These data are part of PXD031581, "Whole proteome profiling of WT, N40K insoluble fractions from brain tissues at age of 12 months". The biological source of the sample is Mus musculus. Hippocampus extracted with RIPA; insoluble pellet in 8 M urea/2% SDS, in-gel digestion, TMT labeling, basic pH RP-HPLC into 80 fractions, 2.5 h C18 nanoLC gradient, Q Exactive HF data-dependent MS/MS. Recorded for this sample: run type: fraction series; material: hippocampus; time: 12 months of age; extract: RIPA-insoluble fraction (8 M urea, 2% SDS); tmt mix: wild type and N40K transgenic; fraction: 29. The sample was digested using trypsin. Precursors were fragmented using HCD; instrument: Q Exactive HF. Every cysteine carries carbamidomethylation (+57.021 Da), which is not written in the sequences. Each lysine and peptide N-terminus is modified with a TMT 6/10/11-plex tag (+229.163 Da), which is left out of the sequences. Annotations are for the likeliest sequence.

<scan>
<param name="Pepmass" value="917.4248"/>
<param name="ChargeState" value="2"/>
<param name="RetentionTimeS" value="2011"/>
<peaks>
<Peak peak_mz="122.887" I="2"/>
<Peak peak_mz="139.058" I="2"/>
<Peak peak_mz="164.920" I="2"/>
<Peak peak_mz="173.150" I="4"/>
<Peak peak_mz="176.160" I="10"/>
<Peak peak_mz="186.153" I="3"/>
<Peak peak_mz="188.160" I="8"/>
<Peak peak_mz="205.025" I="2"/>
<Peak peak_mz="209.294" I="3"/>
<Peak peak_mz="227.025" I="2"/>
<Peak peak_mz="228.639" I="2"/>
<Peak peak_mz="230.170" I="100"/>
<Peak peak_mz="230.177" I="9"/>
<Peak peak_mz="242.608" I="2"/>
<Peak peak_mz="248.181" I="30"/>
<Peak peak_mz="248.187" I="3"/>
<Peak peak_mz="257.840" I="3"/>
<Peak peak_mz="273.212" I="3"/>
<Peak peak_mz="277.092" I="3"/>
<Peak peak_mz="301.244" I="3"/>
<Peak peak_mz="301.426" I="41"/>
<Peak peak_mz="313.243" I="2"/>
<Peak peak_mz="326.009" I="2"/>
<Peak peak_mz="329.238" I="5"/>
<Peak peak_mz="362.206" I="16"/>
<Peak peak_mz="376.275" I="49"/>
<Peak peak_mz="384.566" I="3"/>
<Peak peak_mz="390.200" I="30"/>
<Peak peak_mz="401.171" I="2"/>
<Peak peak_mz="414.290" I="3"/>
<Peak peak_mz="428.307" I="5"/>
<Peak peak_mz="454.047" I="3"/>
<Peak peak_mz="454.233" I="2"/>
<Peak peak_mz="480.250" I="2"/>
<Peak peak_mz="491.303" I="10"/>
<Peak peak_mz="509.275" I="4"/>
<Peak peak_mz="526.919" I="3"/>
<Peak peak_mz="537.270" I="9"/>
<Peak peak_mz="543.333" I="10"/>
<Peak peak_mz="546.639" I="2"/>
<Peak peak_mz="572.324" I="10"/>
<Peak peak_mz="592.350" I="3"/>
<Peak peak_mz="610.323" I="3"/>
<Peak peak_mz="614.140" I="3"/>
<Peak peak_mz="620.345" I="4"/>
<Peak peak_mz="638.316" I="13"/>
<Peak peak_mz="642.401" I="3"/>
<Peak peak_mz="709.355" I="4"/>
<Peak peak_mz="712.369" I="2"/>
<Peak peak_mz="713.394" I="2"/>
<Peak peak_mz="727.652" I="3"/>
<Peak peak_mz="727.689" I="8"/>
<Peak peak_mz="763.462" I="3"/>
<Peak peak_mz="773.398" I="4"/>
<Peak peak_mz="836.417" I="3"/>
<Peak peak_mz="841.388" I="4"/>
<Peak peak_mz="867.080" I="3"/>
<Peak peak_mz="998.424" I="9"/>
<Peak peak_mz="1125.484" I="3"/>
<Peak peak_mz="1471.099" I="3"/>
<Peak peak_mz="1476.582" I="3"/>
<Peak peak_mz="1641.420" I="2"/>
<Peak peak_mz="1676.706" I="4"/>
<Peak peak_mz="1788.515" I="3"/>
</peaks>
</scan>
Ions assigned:
ion	m/z
cleaved tag	230.17
y1	376.28
b1	390.20
a1	362.21
b3	638.32
y2	491.30
b2	537.27
b6	998.42
y3	620.35
b4	709.36
a2	509.28
y5	836.42
a3	610.32
y7	1125.48
Ranked matches: {"CFTACESEEDK": "99%"}
Theoretical neutral mass: 1832.8326 Da
Intensity explained: 51%
Backbone bonds with an ion: 8 of 10
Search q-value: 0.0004
Taxon: Mus musculus